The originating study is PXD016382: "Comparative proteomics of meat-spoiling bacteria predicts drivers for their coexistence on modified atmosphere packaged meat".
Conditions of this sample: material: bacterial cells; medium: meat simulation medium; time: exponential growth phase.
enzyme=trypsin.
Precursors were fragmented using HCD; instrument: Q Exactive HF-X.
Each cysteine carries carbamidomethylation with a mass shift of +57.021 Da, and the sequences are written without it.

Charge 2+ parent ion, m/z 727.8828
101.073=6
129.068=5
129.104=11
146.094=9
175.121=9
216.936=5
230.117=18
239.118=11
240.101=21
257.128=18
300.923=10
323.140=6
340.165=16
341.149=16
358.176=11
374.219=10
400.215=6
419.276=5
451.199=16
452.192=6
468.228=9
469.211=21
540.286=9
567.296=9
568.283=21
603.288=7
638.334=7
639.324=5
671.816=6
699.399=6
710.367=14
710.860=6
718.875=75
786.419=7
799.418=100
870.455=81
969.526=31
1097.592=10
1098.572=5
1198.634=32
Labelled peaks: 101.07 [a1]; 175.12 [y1]; 230.12 [internal-QT]; 239.12 [b2-H2O]; 240.10 [b2-NH3]; 257.13 [b2]; 340.17 [b3-H2O]; 341.15 [b3-NH3]; 358.18 [b3]; 374.22 [y3]; 400.22 [y7²⁺]; 468.23 [b4-H2O]; 469.21 [b4-NH3]; 540.29 [y10-H2O²⁺]; 567.30 [b5-H2O]; 568.28 [b5-NH3]; 603.29 [y5]; 638.33 [b6-H2O]; 639.32 [b6-NH3]; 718.88 [parent-H2O²⁺]; 799.42 [y7]; 870.46 [y8]; 969.53 [y9]; 1097.59 [y10]; 1198.63 [y11]
What it could be:
  QQTQVAPVNDQAR 0.99
Calculated mass: 1453.7274 Da
Precursor error: +16.3 ppm
Bond coverage: 8 of 12
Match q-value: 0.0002
Organism: Brochothrix thermosphacta
Precursor neutral mass: 1453.751 Da